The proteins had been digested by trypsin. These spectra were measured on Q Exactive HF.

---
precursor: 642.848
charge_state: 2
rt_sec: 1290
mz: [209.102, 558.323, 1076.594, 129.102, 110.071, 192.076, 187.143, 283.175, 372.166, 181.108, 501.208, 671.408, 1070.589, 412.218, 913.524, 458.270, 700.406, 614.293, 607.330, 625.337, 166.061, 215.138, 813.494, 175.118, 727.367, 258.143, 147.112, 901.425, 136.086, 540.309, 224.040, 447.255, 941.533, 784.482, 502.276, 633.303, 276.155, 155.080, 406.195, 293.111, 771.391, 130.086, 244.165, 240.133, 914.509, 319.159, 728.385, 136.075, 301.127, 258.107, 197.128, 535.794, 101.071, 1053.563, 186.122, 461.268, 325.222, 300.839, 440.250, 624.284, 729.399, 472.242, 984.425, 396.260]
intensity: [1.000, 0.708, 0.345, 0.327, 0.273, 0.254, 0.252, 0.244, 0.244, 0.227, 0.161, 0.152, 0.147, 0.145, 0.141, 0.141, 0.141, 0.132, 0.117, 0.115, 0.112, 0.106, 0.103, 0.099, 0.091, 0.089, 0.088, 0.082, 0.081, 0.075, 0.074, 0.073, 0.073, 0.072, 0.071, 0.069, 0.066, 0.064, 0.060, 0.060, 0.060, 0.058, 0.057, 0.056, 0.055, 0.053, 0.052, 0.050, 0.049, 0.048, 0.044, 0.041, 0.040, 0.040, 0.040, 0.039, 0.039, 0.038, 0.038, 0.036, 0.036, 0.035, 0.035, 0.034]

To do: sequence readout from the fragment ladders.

The neutral mass of the precursor (m/z 642.848, 2+) is 1283.681 Da.

y-ion series, C-terminus onward, starting at 19.018 (water plus a proton):
y1 147.112: +128.094 = K
y2 276.155: +129.043 = E
y4 461.268: +185.113 = a gap (could be G + K, in either order)
y5 558.323: +97.055 = P
y6 671.408: +113.085 = L/I
y7 784.482: +113.074 = L/I
y8 913.524: +129.042 = E
y9 1076.594: +163.070 = Y
The gap from the last y ion to the whole peptide (MH+) is 208.09, which corresponds to a gap (could be A + H, in either order)

The b-ion series, read from the N-terminus, with a start of 1.007 (one proton):
b2 209.102: +208.095 = a gap (could be A + H, in either order)
b3 372.166: +163.064 = Y
b4 501.208: +129.042 = E
b5 614.293: +113.085 = L/I
b6 727.367: +113.074 = L/I

These singly charged ions give only part of the sequence: <gap 208.095>YELLP<gap 185.113>EK. L = Leu or Ile.

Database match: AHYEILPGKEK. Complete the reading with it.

The gap of 208.095 is AH, calculated 208.096.
The gap of 185.113 is GK, calculated 185.116.
Its calculated mass is 1283.687 Da, and the precursor gives 1283.681.

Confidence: fairly confident
Identified fragments: 209.102 (b2), 558.323 (y5), 1076.594 (y9), 129.102 (y1-H2O), 110.071 (imm. H), 283.175 (int(PGK)), 372.166 (b3), 181.108 (a2), 501.208 (b4), 671.408 (y6), 412.218 (int(PGKE)), 913.524 (y8), 614.293 (b5), 607.330 (y10²⁺), 727.367 (b6), 258.143 (y2-H2O), 147.112 (y1), 540.309 (y5-H2O), 784.482 (y7), 276.155 (y2), 155.080 (int(PG)), 406.195 (int(YEI)), 293.111 (int(YE)), 130.086 (y1-NH3), 136.075 (imm. Y), 301.127 (int(HY)), 186.122 (int(GK)), 461.268 (y4), 396.260 (int(LPGK))
Likely co-fragmented peptide: TLEQINKPSVR, charge 2, m/z 642.87; its peaks: 175.118 (y1), 215.138 (b2), 458.270 (y4), 700.406 (y6), 813.494 (y7), 1070.589 (y9)